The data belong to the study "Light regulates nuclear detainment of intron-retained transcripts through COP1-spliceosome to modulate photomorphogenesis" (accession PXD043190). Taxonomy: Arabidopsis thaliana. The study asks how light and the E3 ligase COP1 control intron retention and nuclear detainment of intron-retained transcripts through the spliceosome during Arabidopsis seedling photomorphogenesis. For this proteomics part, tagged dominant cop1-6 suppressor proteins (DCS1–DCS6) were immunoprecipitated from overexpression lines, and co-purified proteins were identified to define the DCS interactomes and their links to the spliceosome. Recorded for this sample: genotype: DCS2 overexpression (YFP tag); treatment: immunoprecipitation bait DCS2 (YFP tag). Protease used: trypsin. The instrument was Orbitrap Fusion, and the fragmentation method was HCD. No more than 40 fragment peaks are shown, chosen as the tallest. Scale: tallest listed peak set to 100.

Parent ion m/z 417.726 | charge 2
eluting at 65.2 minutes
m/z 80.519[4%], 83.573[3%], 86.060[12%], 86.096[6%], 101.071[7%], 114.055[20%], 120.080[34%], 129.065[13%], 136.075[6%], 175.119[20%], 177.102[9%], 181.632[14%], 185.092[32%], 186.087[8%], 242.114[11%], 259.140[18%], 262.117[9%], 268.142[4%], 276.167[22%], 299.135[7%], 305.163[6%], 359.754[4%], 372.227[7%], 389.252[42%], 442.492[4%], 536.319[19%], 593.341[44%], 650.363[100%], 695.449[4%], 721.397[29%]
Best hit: [+42.0106]-AAGGFLTR - near certain, 99%
Mods: acetylation on the N-terminus; Chemical formula: C37H59N11O11; Theoretical neutral mass: 833.4396 Da; Cleavages seen: 7 of 7; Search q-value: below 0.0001; Observed mass: 833.437 Da
Fragment matches:
650.363  y6
593.341  y5
389.252  y3
120.080  imm(F)
185.092  b2
721.397  y7
276.167  y2
175.119  y1
114.055  b1
536.319  y4
259.140  y2-NH3
129.065  internal AG
86.060  a1
242.114  b3
262.117  internal GGF
186.087  internal AGG
372.227  y3-NH3
101.071  internal AG-CO
299.135  b4
86.096  imm(L/I)